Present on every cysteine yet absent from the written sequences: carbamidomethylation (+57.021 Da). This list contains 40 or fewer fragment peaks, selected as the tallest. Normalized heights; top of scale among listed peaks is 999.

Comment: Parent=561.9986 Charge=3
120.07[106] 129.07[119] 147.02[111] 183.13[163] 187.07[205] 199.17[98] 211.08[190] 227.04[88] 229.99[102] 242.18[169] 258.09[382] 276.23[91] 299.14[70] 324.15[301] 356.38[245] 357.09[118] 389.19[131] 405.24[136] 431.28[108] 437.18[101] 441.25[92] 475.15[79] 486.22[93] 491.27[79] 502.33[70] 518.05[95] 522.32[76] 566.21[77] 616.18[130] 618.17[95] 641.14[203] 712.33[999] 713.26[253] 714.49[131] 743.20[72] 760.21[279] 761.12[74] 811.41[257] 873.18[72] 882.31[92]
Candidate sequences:
1. AWFIQNIVPLLLEK 99%
Formula: C83H130N18O19 | Precursor mass error: -1.2 ppm | Explained intensity: 52% | Order taken from the database: A1-W2, Q5-N6, P9-L10, L12-E13
Explained peaks: y(1) 147.02, y(3) 389.19, y(4) 502.33, y(6) 712.33, y(7) 811.41, b(2) 258.09, b(3) 405.24, b(4) 518.05, b(6) 760.21, b(7)²⁺ 437.18, y(1)-H2O 129.07, b(6)-NH3 743.20, a(2) 229.99, imm. F 120.07, y(6) isotope 713.26, b(6) isotope 761.12

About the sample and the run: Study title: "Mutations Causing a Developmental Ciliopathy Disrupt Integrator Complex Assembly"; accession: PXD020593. Species listed for the study: Drosophila melanogaster and Homo sapiens. Peptides were generated by digestion with trypsin. The measurements were made on Orbitrap Fusion. Low-resolution MS/MS; allow 0.5 m/z on fragment masses.